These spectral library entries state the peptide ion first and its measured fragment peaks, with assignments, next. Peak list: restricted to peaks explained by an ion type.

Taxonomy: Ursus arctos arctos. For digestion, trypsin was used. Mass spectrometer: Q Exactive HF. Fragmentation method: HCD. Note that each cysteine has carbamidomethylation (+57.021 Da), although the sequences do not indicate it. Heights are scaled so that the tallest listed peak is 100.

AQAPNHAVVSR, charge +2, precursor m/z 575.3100
879.48: 100 <y8>;
200.10: 92 <b2>;
440.24: 62 <y8++>;
950.51: 43 <y9>;
475.76: 38 <y9++>;
110.07: 33 <imm H>;
668.38: 31 <y6>;
183.08: 24 <b2-NH3>;
431.73: 22 <y8-NH3++>;
334.70: 22 <y6++>;
271.14: 21 <b3>;
460.29: 20 <y4>;
212.10: 16 <int(PN)>;
175.12: 15 <y1>;
530.79: 13 <y10-H2O++>;
391.72: 11 <y7++>;
431.23: 11 <y8-H2O++>;
361.22: 8 <y3>;
172.11: 8 <a2>
Probability: 0.99